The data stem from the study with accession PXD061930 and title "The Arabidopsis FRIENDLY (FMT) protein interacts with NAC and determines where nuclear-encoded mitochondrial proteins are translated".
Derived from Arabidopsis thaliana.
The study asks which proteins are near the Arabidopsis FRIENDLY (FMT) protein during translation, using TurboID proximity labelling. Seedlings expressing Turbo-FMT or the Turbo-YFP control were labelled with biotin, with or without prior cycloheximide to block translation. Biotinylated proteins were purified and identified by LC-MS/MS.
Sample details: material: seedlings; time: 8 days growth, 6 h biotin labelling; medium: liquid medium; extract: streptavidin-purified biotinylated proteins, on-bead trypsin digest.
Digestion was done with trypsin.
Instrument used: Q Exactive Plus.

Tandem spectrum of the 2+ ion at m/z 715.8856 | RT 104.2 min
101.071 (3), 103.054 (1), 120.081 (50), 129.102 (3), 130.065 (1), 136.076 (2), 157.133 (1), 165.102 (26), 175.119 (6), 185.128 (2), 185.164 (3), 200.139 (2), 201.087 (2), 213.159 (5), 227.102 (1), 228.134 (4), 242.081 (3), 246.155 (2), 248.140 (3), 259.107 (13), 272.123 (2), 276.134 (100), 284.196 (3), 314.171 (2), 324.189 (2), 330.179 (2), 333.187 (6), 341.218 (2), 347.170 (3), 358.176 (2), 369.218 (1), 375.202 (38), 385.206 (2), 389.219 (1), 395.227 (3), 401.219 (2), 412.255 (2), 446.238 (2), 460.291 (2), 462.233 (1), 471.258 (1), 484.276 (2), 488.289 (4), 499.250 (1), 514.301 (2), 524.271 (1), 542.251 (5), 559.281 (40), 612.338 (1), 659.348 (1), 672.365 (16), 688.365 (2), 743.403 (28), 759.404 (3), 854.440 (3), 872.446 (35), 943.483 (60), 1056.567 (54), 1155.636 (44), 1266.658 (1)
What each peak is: 175.119: y1 +R | 246.155: y2 +A | 333.187: y3 +S | 462.233: y4 +E | 559.281: y5 +P | 672.365: y6 +L | 743.403: y7 +A | 872.446: y8 +E | 943.483: y9 +A | 1056.567: y10 +L | 1155.636: y11 +V | 276.134: b2 +FQ | 375.202: b3 +V | 488.289: b4 +L | 688.365: b6 +AE | 759.404: b7 +A | 542.251: y5-17 | 854.440: y8-18 | 1266.658: y12-17 | 259.107: b2-17 | 358.176: b3-17 | 471.258: b4-17 | 248.140: a2 | 460.291: a4 | 157.133: internal-LA-28 | 185.128: internal-LA | 185.164: internal-VL-28 | 200.139: internal-QV-28 | 201.087: internal-AE | 213.159: internal-VL | 227.102: internal-PE | 228.134: internal-QV | 272.123: internal-AEA | 284.196: internal-VLA | 314.171: internal-LAE | 341.218: internal-QVL | 385.206: internal-LAEA | 412.255: internal-QVLA | 101.071: immonium Q | 120.081: immonium F
Proposed peptide: FQVLAEALPESAR (confidence 99%)
Chemical formula: C64H103N17O20
Calculated mass: 1429.7565 Da
Intensity explained: 90%
Cleavages seen: 11 of 12
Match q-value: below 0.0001
Neutral mass: 1429.757 Da
Order not fixed by the main ion series: F1-Q2